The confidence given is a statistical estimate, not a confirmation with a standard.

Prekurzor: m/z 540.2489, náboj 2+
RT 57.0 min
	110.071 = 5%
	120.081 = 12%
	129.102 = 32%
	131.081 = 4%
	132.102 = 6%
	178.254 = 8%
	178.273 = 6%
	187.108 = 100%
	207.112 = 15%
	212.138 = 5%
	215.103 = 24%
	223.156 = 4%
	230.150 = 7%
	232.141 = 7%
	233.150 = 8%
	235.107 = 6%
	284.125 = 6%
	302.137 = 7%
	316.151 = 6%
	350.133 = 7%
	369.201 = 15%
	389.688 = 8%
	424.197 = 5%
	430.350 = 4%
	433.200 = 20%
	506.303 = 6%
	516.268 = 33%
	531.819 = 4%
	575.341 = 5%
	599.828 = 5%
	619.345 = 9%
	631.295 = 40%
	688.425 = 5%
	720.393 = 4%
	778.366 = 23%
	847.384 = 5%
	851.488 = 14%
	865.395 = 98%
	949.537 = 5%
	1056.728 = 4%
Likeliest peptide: DVSFDFHGR (confidence 99%)
Matched intensity: 75%
Bonds covered: 6 of 8
From protein: Nucleoporin SEH1 (SEH1L, Q96EE3)
Residues: 17-25
Order taken from the database: D1-V2, G8-R9
Fragment matches:
ion	m/z
y2 +GR	232.141
y3 +H	369.201
y4 +F	516.268
y5 +D	631.295
y5(2+)	316.151
y6 +F	778.366
y6(2+)	389.688
y7 +S	865.395
y7(2+)	433.200
b2 +DV	215.103
b3 +S	302.137
y7-H2O	847.384
y7-H2O(2+)	424.197
b3-H2O	284.125
a2	187.108
int(SF-CO)	207.112
int(SF)	235.107
int(SFD)	350.133
immonium H	110.071
immonium F	120.081

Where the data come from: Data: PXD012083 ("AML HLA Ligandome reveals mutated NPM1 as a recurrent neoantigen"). Biological source: Homo sapiens. Sample details: clinical group: acute myeloid leukemia; extract: HLA-bound peptides (immunoprecipitation). Was there a digestion step? No, the peptides were measured without protease treatment. The technique used to fragment the peptides was HCD.